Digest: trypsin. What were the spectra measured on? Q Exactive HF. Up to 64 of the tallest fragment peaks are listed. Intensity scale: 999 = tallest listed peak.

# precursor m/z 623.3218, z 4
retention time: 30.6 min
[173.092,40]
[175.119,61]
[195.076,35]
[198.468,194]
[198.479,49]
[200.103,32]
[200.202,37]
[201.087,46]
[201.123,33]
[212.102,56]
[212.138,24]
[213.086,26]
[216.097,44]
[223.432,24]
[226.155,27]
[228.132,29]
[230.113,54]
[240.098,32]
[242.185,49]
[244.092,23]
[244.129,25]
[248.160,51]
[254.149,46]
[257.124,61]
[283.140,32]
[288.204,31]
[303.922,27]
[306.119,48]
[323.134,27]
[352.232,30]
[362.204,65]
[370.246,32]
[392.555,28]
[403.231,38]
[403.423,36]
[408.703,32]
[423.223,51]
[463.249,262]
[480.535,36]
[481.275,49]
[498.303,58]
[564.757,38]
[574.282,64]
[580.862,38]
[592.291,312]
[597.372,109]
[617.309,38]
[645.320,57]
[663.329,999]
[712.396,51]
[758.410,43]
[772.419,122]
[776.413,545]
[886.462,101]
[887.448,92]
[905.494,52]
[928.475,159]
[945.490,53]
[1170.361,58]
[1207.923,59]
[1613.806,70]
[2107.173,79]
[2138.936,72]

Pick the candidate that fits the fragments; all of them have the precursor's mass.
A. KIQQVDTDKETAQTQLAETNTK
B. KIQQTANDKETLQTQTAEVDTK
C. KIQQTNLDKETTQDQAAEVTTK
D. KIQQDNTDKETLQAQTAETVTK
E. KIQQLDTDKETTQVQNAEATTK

The answer is A.

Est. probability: 99%
Peak annotations: 173.092 = y3-NH3++, 200.103 = int AQ, 201.087 = int AE, 212.102 = int QT-H2O, 216.097 = int TN, 228.132 = int QV, 230.113 = int QT, 242.185 = b2, 244.129 = int DK, 248.160 = y2, 257.124 = int QQ, 352.232 = b3-H2O, 362.204 = y3, 370.246 = b3, 463.249 = y4, 481.275 = b4-NH3, 498.303 = b4, 574.282 = y5-H2O, 592.291 = y5, 597.372 = b5, 645.320 = y6-H2O, 663.329 = y6, 712.396 = b6, 758.410 = y7-H2O, 776.413 = y7, 886.462 = y8-H2O, 887.448 = y8-NH3, 928.475 = b8